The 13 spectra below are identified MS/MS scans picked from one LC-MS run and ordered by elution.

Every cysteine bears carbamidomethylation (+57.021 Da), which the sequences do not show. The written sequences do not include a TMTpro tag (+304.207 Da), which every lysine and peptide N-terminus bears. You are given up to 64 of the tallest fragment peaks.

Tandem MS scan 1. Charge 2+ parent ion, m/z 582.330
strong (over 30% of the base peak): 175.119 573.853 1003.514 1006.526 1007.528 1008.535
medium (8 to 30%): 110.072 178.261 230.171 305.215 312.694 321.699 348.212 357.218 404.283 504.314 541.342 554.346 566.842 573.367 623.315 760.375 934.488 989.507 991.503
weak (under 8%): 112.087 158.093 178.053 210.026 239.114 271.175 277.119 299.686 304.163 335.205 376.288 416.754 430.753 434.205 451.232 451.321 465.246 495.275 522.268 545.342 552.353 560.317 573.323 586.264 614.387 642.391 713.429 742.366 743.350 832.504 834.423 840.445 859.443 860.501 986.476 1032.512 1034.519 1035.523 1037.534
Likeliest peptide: VHTAFER - 0.99
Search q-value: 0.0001 | Order taken from the database: none
Peak labels: [(175.12, "y1"), (304.16, "y2"), (451.23, "y3"), (522.27, "y4"), (623.32, "y5"), (760.38, "y6"), (404.28, "b1"), (541.34, "b2"), (642.39, "b3"), (713.43, "b4"), (357.22, "b4++"), (860.50, "b5"), (430.75, "b5++"), (495.28, "b6++"), (158.09, "y1-NH3"), (434.21, "y3-NH3"), (742.37, "y6-H2O"), (743.35, "y6-NH3"), (348.21, "b4-H2O++"), (376.29, "a1"), (832.50, "a5"), (573.32, "p-H2O++"), (110.07, "immonium H"), (112.09, "immonium R-NH3"), (305.22, "intact tag")]

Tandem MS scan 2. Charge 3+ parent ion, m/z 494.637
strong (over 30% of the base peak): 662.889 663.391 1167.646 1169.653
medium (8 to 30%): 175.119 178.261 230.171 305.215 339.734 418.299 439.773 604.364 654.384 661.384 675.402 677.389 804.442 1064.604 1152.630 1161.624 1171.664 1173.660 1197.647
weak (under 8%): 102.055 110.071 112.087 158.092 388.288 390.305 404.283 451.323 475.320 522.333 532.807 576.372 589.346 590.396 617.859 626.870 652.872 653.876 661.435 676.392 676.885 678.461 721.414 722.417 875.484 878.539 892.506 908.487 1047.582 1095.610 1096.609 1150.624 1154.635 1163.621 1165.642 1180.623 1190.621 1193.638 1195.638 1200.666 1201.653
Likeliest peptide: IGEAEAKR - 0.99
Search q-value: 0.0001 | Order taken from the database: none
Peak labels: [(175.12, "y1"), (678.46, "y3"), (339.73, "y3++"), (878.54, "y5"), (439.77, "y5++"), (1064.60, "y7"), (532.81, "y7++"), (418.30, "b1"), (475.32, "b2"), (604.36, "b3"), (675.40, "b4"), (804.44, "b5"), (875.48, "b6"), (158.09, "y1-NH3"), (590.40, "y2-NH3"), (661.44, "y3-NH3"), (1047.58, "y7-NH3"), (390.31, "a1"), (576.37, "a3"), (102.06, "immonium E"), (112.09, "immonium R-NH3"), (305.22, "intact tag")]

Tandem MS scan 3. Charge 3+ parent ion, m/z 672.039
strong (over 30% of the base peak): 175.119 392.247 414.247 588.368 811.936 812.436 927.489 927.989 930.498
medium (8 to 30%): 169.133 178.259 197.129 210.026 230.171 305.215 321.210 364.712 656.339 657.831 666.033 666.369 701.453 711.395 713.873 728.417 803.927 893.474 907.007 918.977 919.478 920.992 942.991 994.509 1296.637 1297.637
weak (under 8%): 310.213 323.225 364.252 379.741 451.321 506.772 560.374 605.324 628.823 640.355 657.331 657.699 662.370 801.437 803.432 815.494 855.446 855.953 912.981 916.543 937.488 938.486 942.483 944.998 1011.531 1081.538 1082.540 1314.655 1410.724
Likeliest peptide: SPVLGGTSGPEASRPAAR - 0.99
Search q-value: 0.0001 | Order taken from the database: P2-V3, G9-E11, A12-R14, P15-A17
Peak labels: [(175.12, "y1"), (414.25, "y4"), (728.42, "y7"), (364.71, "y7++"), (1011.53, "y10"), (628.82, "y13++"), (657.33, "y14++"), (713.87, "y15++"), (811.94, "y17++"), (392.25, "b1"), (588.37, "b3"), (701.45, "b4"), (815.49, "b6"), (916.54, "b7"), (640.36, "y6-NH3"), (711.40, "y7-NH3"), (937.49, "y9-NH3"), (994.51, "y10-NH3"), (1081.54, "y11-NH3"), (1296.64, "y14-NH3"), (364.25, "a1"), (560.37, "a3"), (666.03, "p-H2O+++"), (666.37, "p-NH3+++"), (310.21, "int(PVL)"), (305.22, "intact tag"), (657.83, "y14++ isotope"), (812.44, "y17++ isotope"), (1082.54, "y11-NH3 isotope"), (1297.64, "y14-NH3 isotope")]

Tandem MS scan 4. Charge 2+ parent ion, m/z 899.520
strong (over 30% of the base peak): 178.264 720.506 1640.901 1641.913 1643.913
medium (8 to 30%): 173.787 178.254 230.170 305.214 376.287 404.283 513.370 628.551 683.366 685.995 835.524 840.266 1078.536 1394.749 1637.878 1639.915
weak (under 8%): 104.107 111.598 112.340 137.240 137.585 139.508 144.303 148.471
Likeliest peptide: VTSGAQDDLRK - 0.90
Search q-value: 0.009 | Order taken from the database: T2-D8, L9-K11
Peak labels: [(720.51, "y3"), (1394.75, "y10"), (404.28, "b1"), (1078.54, "b8"), (376.29, "a1"), (305.21, "intact tag")]

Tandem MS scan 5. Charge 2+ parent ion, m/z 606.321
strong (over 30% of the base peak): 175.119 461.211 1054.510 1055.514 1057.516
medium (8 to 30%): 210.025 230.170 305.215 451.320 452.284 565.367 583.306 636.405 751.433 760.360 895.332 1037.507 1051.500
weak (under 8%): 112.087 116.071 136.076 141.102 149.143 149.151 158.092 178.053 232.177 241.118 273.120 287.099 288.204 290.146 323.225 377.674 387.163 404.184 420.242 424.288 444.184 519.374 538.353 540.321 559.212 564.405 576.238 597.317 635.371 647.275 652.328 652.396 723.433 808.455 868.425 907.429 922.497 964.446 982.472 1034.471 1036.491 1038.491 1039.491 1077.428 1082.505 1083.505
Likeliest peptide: FLADGNDR - 0.99
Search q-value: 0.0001 | Order taken from the database: none
Peak labels: [(175.12, "y1"), (290.15, "y2"), (461.21, "y4"), (576.24, "y5"), (647.28, "y6"), (760.36, "y7"), (452.28, "b1"), (565.37, "b2"), (636.41, "b3"), (751.43, "b4"), (808.46, "b5"), (922.50, "b6"), (158.09, "y1-NH3"), (273.12, "y2-NH3"), (387.16, "y3-NH3"), (444.18, "y4-NH3"), (559.21, "y5-NH3"), (424.29, "a1"), (723.43, "a4"), (597.32, "p-H2O++"), (287.10, "int(DGN)"), (112.09, "immonium R-NH3"), (305.22, "intact tag")]

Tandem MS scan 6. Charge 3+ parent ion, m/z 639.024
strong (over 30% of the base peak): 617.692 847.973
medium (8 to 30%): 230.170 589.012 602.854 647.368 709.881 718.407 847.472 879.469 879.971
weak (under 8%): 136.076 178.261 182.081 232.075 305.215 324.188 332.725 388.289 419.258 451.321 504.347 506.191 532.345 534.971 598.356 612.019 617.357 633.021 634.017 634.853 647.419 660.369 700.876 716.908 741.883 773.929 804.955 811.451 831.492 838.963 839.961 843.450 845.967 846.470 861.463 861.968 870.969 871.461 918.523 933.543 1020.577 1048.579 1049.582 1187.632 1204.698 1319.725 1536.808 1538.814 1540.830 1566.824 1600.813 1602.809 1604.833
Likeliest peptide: NIDALSGM(ox)EGRK - 0.90
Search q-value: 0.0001 | Order taken from the database: G7-E9, G10-R11
Peak labels: [(451.32, "y1"), (332.73, "y3++"), (634.85, "y9++"), (419.26, "b1"), (532.35, "b2"), (647.37, "b3"), (718.41, "b4"), (831.49, "b5"), (918.52, "b6"), (647.42, "y3-NH3"), (933.54, "y6-CH4SO"), (1020.58, "y7-CH4SO"), (1204.70, "y9-CH4SO"), (602.85, "y9-CH4SO++"), (1319.73, "y10-CH4SO"), (1187.63, "b9-CH4SO"), (504.35, "a2"), (617.69, "p-CH4SO+++"), (633.02, "p-H2O+++"), (305.22, "intact tag")]

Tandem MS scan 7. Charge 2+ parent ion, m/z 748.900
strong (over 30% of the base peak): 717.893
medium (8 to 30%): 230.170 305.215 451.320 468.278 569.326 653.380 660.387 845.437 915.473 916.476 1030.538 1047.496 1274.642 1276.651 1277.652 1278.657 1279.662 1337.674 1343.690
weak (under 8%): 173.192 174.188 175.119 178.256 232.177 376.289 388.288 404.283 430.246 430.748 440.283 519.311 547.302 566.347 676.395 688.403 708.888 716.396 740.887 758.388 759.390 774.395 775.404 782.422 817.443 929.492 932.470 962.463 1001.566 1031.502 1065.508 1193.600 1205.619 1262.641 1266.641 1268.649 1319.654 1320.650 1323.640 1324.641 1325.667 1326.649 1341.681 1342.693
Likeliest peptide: VNGM(ox)DILCVR - 0.90
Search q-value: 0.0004 | Order taken from the database: N2-D5, L7-V9
Peak labels: [(175.12, "y1"), (547.30, "y4"), (660.39, "y5"), (404.28, "b1"), (758.39, "y6-NH3"), (915.47, "y8-CH4SO"), (376.29, "a1"), (305.22, "intact tag")]

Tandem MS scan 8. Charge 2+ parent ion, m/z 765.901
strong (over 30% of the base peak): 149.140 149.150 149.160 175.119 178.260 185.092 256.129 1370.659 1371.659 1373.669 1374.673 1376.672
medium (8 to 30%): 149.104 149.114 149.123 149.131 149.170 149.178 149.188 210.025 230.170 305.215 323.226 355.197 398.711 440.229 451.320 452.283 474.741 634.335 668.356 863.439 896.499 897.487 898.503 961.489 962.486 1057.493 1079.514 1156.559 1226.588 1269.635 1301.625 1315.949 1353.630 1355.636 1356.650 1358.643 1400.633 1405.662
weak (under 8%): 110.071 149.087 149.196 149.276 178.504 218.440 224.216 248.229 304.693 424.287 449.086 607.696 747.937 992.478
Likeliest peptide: FSEQTCVLSR - 0.90
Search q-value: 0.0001 | Order taken from the database: Q4-T5
Peak labels: [(175.12, "y1"), (634.34, "y5"), (863.44, "y7"), (992.48, "y8"), (1079.51, "y9"), (452.28, "b1"), (668.36, "b3"), (1057.49, "b6"), (1156.56, "b7"), (1269.64, "b8"), (424.29, "a1"), (305.22, "intact tag")]

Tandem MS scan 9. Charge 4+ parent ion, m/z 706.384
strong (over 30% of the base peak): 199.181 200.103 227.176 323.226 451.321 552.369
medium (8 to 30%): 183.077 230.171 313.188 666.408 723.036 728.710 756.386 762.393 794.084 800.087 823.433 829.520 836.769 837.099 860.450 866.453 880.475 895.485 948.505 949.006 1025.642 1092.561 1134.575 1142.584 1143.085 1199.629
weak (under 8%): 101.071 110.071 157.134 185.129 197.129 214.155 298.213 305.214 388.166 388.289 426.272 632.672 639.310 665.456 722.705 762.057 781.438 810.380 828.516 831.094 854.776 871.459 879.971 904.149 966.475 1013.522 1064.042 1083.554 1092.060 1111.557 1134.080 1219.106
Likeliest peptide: ILAQITGTEHLTESENDNTK - 0.90
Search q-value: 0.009 | Order taken from the database: I1-E13, S14-E15
Peak labels: [(451.32, "y1"), (552.37, "y2"), (666.41, "y3"), (781.44, "y4"), (895.49, "y5"), (1111.56, "y7"), (101.07, "immonium Q"), (110.07, "immonium H"), (305.21, "intact tag")]

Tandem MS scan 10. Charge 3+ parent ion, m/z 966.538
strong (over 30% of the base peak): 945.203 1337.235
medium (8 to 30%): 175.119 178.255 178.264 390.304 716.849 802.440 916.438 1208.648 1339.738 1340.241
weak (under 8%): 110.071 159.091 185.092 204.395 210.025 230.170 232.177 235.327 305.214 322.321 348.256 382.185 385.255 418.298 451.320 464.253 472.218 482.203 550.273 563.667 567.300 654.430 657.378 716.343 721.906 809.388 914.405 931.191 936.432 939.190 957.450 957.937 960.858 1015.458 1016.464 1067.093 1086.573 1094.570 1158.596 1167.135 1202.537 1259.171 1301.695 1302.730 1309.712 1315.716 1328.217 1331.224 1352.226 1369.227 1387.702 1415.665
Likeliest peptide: IM(ox)AEKEEEELLRPVTTTQR - 0.90
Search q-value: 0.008 | Order taken from the database: A3-E4, K5-E7, E9-R12, P13-Q18
Peak labels: [(175.12, "y1"), (802.44, "y7"), (657.38, "y11++"), (721.91, "y12++"), (1067.09, "y15++"), (1167.14, "y17++"), (418.30, "b1"), (390.30, "a1"), (945.20, "p-CH4SO+++"), (960.86, "p-NH3+++"), (305.21, "intact tag")]

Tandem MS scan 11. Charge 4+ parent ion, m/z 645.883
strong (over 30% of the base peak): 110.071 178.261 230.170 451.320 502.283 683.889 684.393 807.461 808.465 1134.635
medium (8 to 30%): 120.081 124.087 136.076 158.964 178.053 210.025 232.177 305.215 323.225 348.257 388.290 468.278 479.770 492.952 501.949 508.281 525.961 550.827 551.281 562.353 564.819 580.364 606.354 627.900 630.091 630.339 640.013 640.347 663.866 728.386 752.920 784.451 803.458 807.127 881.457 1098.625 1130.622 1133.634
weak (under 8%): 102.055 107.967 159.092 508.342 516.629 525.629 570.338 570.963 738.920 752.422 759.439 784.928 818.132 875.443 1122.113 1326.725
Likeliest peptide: MDKVEDELKEK - 0.90
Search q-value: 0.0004 | Order taken from the database: M1-D2, K3-E5
Peak labels: [(451.32, "y1"), (580.36, "y2"), (627.90, "y5++"), (551.28, "b2"), (606.35, "b5++"), (1326.73, "b6"), (663.87, "b6++"), (728.39, "b7++"), (784.93, "b8++"), (562.35, "y2-H2O"), (102.06, "immonium E"), (305.22, "intact tag")]

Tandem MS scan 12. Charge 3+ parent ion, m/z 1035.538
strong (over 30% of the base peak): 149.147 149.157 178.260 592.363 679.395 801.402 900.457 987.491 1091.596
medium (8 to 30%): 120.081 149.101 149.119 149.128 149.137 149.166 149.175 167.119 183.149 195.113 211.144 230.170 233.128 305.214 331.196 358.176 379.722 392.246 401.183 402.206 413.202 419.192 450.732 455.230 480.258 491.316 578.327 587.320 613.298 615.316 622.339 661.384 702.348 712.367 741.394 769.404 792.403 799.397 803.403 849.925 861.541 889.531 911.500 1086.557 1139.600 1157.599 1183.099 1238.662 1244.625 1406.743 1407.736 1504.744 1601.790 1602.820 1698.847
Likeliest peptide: SVTSPISDFPAPPPYSAVSPPPEAFSR - 0.99
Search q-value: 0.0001 | Order taken from the database: P5-I6, S7-D8, P10-A11, P14-Y15, P21-E23, A24-R27
Peak labels: [(480.26, "y4"), (803.40, "y7"), (402.21, "y7++"), (900.46, "y8"), (450.73, "y8++"), (987.49, "y9"), (1086.56, "y10"), (1157.60, "y11"), (1244.63, "y12"), (1504.74, "y14"), (1601.79, "y15"), (801.40, "y15++"), (1698.85, "y16"), (849.93, "y16++"), (392.25, "b1"), (491.32, "b2"), (592.36, "b3"), (679.40, "b4"), (889.53, "b6"), (1091.60, "b8"), (1238.66, "b9"), (1406.74, "b11"), (792.40, "y15-H2O++"), (661.38, "b4-H2O"), (861.54, "a6"), (167.12, "int(PP-CO)"), (183.15, "int(PI-CO)"), (195.11, "int(PP)"), (211.14, "int(PI)"), (358.18, "int(PPY)"), (413.20, "int(PISD)"), (419.19, "int(PYSA)"), (455.23, "int(PPPY)"), (613.30, "int(PPPYSA)"), (615.32, "int(PPYSAV)"), (120.08, "immonium F"), (305.21, "intact tag"), (1407.74, "b11 isotope")]

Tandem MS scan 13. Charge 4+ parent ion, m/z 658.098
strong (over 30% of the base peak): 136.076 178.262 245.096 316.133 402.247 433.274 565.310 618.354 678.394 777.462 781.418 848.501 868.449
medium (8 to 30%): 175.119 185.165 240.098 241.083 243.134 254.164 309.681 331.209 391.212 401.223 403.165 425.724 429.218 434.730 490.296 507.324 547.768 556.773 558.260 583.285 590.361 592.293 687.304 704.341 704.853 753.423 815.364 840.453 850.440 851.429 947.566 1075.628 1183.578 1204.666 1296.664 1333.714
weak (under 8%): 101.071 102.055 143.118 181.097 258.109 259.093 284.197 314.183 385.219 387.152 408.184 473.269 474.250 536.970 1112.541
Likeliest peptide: QGQYSPM(ox)AIEEQVAVIYAGVR - 0.99
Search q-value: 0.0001 | Order taken from the database: P6-M7, G19-V20
Peak labels: [(175.12, "y1"), (331.21, "y3"), (402.25, "y4"), (565.31, "y5"), (678.39, "y6"), (777.46, "y7"), (848.50, "y8"), (947.57, "y9"), (1075.63, "y10"), (1204.67, "y11"), (1333.71, "y12"), (433.27, "b1"), (490.30, "b2"), (618.35, "b3"), (781.42, "b4"), (868.45, "b5"), (1112.54, "b7"), (1183.58, "b8"), (1296.66, "b9"), (314.18, "y3-NH3"), (385.22, "y4-NH3"), (473.27, "b2-NH3"), (850.44, "b5-H2O"), (851.43, "b5-NH3"), (590.36, "a3"), (753.42, "a4"), (840.45, "a5"), (240.10, "int(EQ-H2O)"), (241.08, "int(EE-H2O)"), (243.13, "int(IE)"), (245.10, "int(PM(ox))"), (258.11, "int(EQ)"), (259.09, "int(EE)"), (284.20, "int(AVI)"), (316.13, "int(PM(ox)A)"), (387.15, "int(EEQ)"), (403.17, "int(SPM(ox)A)"), (429.22, "int(PM(ox)AI)"), (558.26, "int(PM(ox)AIE)"), (687.30, "int(PM(ox)AIEE)"), (101.07, "immonium Q"), (102.06, "immonium E"), (136.08, "immonium Y")]

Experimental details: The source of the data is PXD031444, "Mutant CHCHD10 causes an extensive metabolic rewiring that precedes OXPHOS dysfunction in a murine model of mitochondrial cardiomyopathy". Sampled organism(s): Mus musculus. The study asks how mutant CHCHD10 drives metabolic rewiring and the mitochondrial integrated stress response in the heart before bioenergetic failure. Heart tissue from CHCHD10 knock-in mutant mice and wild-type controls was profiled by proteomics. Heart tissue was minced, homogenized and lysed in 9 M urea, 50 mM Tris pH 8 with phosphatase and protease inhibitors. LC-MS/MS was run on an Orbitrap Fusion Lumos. Recorded for this sample: material: heart. The digest was prepared with trypsin. Instrument: Orbitrap Fusion Lumos, HCD.